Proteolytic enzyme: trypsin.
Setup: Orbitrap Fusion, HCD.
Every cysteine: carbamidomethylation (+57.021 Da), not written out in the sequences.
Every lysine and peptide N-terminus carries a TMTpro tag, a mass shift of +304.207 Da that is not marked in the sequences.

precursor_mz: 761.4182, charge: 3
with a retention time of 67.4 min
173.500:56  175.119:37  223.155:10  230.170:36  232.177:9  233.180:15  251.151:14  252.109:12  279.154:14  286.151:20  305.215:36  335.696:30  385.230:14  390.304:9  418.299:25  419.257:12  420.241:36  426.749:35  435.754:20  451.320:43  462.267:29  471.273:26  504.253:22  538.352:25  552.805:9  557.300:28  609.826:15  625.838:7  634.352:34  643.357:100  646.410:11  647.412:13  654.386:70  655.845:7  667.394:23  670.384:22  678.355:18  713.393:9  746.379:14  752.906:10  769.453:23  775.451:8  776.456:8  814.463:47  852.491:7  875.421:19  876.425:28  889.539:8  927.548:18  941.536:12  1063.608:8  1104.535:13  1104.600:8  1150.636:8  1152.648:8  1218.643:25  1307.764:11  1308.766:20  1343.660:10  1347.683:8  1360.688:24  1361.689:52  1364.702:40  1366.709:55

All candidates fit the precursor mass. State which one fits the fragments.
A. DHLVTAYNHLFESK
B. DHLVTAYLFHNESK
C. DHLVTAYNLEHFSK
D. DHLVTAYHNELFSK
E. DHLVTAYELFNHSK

Option: A; peptide: DHLVTAYNHLFESK.

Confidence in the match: high
Fragment ions: 814.463 -> y4, 451.320 -> y1, 305.215 -> tag ion, 420.241 -> b1, 426.749 -> b5-18(2+), 335.696 -> b3(2+), 462.267 -> b6-18(2+), 557.300 -> b2, 471.273 -> b6(2+), 1218.643 -> b8, 538.352 -> y2, 769.453 -> b4, 667.394 -> y3, 670.384 -> b3, 435.754 -> b5(2+), 678.355 -> b9(2+), 927.548 -> y5, 609.826 -> b8(2+), 385.230 -> b4(2+), 279.154 -> b2(2+), 941.536 -> b6, 552.805 -> b7(2+), 1104.600 -> b7, 852.491 -> b5-18